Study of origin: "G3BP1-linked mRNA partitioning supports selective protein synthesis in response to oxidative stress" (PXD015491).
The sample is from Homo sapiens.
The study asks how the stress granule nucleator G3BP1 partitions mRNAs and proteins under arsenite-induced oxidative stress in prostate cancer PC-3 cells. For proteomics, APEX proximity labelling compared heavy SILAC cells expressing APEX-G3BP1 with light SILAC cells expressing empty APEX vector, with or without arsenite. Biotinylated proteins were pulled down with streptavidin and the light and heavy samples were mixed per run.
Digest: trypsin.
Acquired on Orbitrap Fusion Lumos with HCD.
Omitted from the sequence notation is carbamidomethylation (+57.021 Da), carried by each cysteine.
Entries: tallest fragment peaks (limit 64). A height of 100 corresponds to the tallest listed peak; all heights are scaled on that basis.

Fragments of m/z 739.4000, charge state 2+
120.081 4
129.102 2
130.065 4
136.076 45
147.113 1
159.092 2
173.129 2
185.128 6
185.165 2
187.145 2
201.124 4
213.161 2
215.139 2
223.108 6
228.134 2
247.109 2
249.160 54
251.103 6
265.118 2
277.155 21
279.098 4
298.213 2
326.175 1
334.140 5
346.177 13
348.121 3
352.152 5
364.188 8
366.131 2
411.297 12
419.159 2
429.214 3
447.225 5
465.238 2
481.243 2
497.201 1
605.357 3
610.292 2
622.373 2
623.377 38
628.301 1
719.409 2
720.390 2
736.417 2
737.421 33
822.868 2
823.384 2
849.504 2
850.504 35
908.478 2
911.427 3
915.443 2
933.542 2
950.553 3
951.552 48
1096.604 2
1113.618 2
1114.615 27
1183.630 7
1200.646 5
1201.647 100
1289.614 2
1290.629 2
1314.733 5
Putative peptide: YLSYTLNPDLIR(+10.01) [almost certain, 99%]
PTMs: a heavy SILAC label on R12
Molecular formula: C62[13C]6H106N12[15N]4O20
Theoretical neutral mass: 1476.7852 Da
Error: +0.2 ppm
Matched intensity: 87%
Backbone bonds with an ion: 10 of 11
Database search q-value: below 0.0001
Taxon: Homo sapiens
Order taken from the database: P8-D9
Peak labels: imm. Y (136.076), internal LS-CO (173.129), y1 (185.128), internal TL-CO (187.145), internal LS (201.124), internal TL (215.139), internal SY-CO (223.108), internal LN (228.134), internal YT-H2O (247.109), a2 (249.160), internal SY (251.103), internal YT (265.118), b2 (277.155), y2 (298.213), internal PDL (326.175), internal SYT-H2O (334.140), b3-H2O (346.177), internal SYT (352.152), b3 (364.188), y3 (411.297), internal LSYT (465.238), b5-H2O (610.292), y5 (623.377), b5 (628.301), y6-H2O (719.409), y6-NH3 (720.390), y6 (737.421), y7 (850.504), y8-H2O (933.542), y8 (951.552), y9-H2O (1096.604), y9 (1114.615), y10-H2O (1183.630), y10 (1201.647), y11 (1314.733)